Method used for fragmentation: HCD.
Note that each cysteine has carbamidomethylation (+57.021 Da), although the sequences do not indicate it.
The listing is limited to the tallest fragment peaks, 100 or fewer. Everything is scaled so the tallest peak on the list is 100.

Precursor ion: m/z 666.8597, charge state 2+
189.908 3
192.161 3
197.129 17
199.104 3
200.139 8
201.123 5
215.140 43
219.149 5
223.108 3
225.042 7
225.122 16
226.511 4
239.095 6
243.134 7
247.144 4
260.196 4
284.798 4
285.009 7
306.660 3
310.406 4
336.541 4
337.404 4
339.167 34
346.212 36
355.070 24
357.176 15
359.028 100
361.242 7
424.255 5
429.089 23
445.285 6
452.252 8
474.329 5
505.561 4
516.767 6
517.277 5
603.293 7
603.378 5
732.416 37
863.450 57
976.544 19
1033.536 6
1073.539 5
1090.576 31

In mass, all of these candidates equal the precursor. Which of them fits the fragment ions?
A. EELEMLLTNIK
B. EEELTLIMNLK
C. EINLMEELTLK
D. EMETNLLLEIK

Answer: C (EINLMEELTLK). For the b and y ions, the match counts are 2 for A, 2 for B, 11 for C and 2 for D.

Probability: 0.99
Peak annotations:
ion	m/z
y7	863.45
a2	215.14
y6	732.42
b3-H2O	339.17
y9	1090.58
y8	976.54
b2-H2O	225.12
b3	357.18
b4-H2O	452.25
b2	243.13
y3	361.24
b9	1073.54
y5	603.38
y4	474.33
y2	260.20